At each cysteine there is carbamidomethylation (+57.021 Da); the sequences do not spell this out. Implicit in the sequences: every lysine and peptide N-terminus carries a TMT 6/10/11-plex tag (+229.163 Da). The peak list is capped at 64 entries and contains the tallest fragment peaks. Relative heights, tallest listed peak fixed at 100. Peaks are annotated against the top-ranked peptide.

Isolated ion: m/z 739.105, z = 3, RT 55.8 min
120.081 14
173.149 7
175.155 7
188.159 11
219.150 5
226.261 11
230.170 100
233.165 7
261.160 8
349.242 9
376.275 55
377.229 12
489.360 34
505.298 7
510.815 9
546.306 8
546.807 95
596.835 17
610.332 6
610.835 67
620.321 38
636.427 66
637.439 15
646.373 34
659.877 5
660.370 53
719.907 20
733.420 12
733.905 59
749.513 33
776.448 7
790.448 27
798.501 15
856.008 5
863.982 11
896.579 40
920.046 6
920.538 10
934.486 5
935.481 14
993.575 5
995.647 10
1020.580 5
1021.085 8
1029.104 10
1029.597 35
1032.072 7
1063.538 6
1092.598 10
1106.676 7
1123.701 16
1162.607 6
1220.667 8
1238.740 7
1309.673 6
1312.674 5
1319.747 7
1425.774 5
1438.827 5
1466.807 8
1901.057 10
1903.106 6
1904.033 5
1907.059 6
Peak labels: y1 +K = 376.28, y2 +L = 489.36, y3 +F = 636.43, y4 +I = 749.51, y5 +F = 896.58, y6 +V = 995.65, y7 +Q = 1123.70, y8 +D = 1238.74, y9 2+ +K = 798.50, y10 2+ +D = 856.01, y11 2+ +Q = 920.05, b2 +FQ = 505.30, b3 +D = 620.32, b5 +KD = 1092.60, b5 2+ = 546.81, b6 +Q = 1220.67, b6 2+ = 610.84, b7 +V = 1319.75, b7 2+ = 660.37, b8 +F = 1466.81, b8 2+ = 733.91, b9 2+ +I = 790.45, b10 2+ +F = 863.98, b11 2+ +L = 920.54, y7-NH3 = 1106.68, a1 = 349.24, precursor-NH3 3+ = 733.42, int FI-CO = 233.17, int FI = 261.16, Imm-F = 120.08, tag ion = 230.17
Call: FQDKDQVFIFLK
Conf.: almost certain, 99%
Also possible: n/a
Formula: C98[13C]12H170N19[15N]3O25 | Calculated monoisotopic mass: 2214.3021 Da | Intensity explained: 72% | Cleavages seen: 11 of 11 | Protein match: General transcription factor 3C polypeptide 1 (GTF3C1, Q12789) | Residues: 986-997 | Measured neutral mass: 2214.293 Da

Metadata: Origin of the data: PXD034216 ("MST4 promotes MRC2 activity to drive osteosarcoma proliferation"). Sample source (organism): Homo sapiens. Sample details: strain: SaOS-2; material: osteosarcoma cells; tmt mix: MST4 overexpression and empty vector control, three replicates each. Enzymatic digestion was performed using trypsin. MS instrument: Orbitrap Fusion | fragmentation: HCD.